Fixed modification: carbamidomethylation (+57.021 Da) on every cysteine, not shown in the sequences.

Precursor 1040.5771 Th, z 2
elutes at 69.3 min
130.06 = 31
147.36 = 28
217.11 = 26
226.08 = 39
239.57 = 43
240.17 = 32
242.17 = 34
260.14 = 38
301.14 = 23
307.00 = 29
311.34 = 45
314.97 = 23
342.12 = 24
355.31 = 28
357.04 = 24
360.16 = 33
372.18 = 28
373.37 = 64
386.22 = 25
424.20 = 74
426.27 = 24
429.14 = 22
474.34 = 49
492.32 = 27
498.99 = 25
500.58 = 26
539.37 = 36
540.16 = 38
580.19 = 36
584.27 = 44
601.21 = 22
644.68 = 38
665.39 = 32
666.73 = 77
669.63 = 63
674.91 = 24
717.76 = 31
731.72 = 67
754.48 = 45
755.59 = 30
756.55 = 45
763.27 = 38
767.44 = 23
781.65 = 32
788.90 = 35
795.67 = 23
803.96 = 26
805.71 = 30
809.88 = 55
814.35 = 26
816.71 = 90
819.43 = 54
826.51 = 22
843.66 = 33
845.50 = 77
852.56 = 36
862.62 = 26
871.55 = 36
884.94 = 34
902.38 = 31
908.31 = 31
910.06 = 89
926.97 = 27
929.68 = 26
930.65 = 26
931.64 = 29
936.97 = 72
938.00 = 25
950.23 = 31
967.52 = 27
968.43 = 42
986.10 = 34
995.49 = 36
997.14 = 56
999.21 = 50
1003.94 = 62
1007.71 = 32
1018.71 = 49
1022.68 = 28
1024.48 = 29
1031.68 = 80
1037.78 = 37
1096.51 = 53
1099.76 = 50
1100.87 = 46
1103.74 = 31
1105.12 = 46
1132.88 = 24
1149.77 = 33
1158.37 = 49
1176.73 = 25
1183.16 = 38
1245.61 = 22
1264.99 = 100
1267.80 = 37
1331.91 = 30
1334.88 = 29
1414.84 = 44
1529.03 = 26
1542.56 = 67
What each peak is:
y8	816.71
precursor-H2O^2	1031.68
b4	424.20
y3	373.37
y4	474.34
y2	260.14
y6	644.68
b5	539.37
b9	852.56
y2-H2O	242.17
b12	1149.77
a3	240.17
y9	931.64
y3-H2O	355.31
y1	147.36
b17^2	803.96
Best candidate: APVRDAAGNILADGDAVTLIK, confident
Modifications: none
Calculated mass: 2079.1324 Da
Mass error: +3.5 ppm
Matched intensity: 18%
Bonds covered: 10 of 20
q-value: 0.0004
Measured neutral mass: 2079.140 Da
Order taken from the database: A1-R4, A6-N9, I10-A12, G14-D15, A16-V17

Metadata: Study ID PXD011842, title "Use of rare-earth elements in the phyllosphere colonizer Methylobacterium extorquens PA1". This sample is of Methylorubrum extorquens PA1 origin. Sample details: strain: PA1; material: bacterial cells. The peptides come from proteins digested with trypsin. Instrument used: Orbitrap Fusion. Fragmentation used: HCD. Expect fragment mass errors of up to 0.5 m/z.